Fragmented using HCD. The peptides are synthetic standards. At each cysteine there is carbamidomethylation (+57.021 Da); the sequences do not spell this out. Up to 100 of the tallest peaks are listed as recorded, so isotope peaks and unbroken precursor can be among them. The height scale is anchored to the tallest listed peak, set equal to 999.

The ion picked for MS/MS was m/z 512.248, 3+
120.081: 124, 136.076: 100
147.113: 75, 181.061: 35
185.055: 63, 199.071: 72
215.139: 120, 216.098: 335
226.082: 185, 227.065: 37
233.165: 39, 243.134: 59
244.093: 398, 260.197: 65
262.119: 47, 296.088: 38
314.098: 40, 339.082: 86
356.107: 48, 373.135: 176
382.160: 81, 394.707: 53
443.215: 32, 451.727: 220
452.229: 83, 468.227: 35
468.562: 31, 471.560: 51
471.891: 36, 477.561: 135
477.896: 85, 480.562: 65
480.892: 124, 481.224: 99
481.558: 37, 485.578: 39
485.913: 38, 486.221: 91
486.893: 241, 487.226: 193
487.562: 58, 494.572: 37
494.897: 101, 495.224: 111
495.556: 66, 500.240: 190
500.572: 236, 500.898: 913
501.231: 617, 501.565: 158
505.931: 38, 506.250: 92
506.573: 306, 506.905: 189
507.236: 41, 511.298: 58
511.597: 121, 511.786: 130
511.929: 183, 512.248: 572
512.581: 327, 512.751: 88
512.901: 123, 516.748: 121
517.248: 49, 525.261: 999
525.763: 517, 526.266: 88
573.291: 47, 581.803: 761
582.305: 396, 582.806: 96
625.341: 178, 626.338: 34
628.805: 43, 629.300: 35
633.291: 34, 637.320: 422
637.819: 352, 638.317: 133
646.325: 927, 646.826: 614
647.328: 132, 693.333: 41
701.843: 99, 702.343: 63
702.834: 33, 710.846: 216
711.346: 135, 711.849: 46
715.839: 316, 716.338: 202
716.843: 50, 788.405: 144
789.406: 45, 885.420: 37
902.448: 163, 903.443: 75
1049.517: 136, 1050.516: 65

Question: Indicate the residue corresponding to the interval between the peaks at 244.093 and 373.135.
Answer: The difference is 129.042, which corresponds to glutamate (E), residue mass 129.043.

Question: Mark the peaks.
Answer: 120.081 [imm. F], 136.076 [imm. Y], 147.113 [y1], 215.139 [int(EI-CO)], 216.098 [a2], 226.082 [b2-H2O], 227.065 [b2-NH3], 243.134 [int(EI)], 244.093 [b2], 260.197 [y2], 262.119 [int(FN)], 356.107 [b3-NH3], 373.135 [b3], 394.707 [y6++], 443.215 [y7-NH3++], 451.727 [y7++], 452.229 [y7++ isotope], 486.221 [b4], 506.573 [prec-NH3+++], 506.905 [prec-NH3+++ isotope], 507.236 [prec-NH3+++ 2nd isotope], 512.248 [prec+++], 512.581 [prec+++ isotope], 516.748 [y8-NH3++], 517.248 [y8-NH3++ isotope], 525.261 [y8++], 525.763 [y8++ isotope], 526.266 [y8++ 2nd isotope], 573.291 [y9-NH3++], 581.803 [y9++], 582.305 [y9++ isotope], 582.806 [y9++ 2nd isotope], 625.341 [y5], 633.291 [b5], 637.320 [y10-H2O++], 637.819 [y10-H2O++ isotope], 638.317 [y10-H2O++ 2nd isotope], 646.325 [y10++], 646.826 [y10++ isotope], 647.328 [y10++ 2nd isotope], 701.843 [y11-H2O++], 702.343 [y11-H2O++ isotope], 710.846 [y11++], 711.346 [y11++ isotope], 711.849 [y11++ 2nd isotope], 788.405 [y6], 789.406 [y6 isotope], 885.420 [y7-NH3], 902.448 [y7], 1049.517 [y8], 1050.516 [y8 isotope]

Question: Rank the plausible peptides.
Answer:
#1 NEEIFNYNNHLK - 0.99